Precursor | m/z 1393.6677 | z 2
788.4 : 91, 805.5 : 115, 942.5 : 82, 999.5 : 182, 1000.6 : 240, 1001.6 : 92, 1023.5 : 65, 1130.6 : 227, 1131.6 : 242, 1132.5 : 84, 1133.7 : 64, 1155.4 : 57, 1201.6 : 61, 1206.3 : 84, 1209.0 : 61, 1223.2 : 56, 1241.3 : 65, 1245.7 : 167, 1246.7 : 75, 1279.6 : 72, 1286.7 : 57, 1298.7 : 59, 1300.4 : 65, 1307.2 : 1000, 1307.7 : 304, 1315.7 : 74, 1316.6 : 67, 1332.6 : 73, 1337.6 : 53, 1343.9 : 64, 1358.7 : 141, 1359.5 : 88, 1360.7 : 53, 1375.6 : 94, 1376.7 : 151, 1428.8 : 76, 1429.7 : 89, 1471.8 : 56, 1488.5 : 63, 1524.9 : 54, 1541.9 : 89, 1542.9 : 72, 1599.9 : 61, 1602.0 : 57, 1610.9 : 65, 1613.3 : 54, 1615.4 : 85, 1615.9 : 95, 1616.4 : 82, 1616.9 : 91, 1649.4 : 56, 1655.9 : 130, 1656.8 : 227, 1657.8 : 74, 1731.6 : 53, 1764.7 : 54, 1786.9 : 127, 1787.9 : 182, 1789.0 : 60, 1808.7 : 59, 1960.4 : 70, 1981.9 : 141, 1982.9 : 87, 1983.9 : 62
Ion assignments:
999.5  y8
1130.6  y9
1245.7  y10
1358.7  y11
1471.8  y12
805.5  b4
1023.5  b6
1315.7  b8
1428.8  b9
1541.9  b10
1656.8  b11
1787.9  b12
1298.7  b8-NH3
1524.9  b10-NH3
788.4  y6 or b4-NH3
1981.9  y16 or b14-NH3
1246.7  y10 13C
1316.6  b8 13C
1359.5  y11 13C
1542.9  b10 13C
1657.8  b11 13C
1789.0  b12 13C
Plausible peptides:
1. (+304.21)-EQQN(+0.98)AFYEILN(+0.98)MPNLNEEQR | 0.35
2. (+304.21)-EQQN(+0.98)AFYEILNMPN(+0.98)LNEEQR | 0.20
3. (+304.21)-EQ(+0.98)QNAFYEILN(+0.98)MPNLNEEQR | 0.05
4. (+304.21)-EQQN(+0.98)AFYEILNMPNLN(+0.98)EEQR | 0.05
Measured neutral mass: 2785.321 Da

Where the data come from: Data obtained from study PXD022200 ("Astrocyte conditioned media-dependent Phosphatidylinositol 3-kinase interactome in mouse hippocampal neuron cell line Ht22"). This sample is of Mus musculus origin. Sample conditions: strain: Ht22; material: cells; extract: PI3K p85 immunoprecipitate; mixed channels: astrocyte conditioned media x3, cell-free media x3, blocking-peptide negative control. Digestion was done with trypsin. Fragmentation was carried out by CID, with Orbitrap Fusion as the instrument. Fragment tolerance: 0.5 m/z.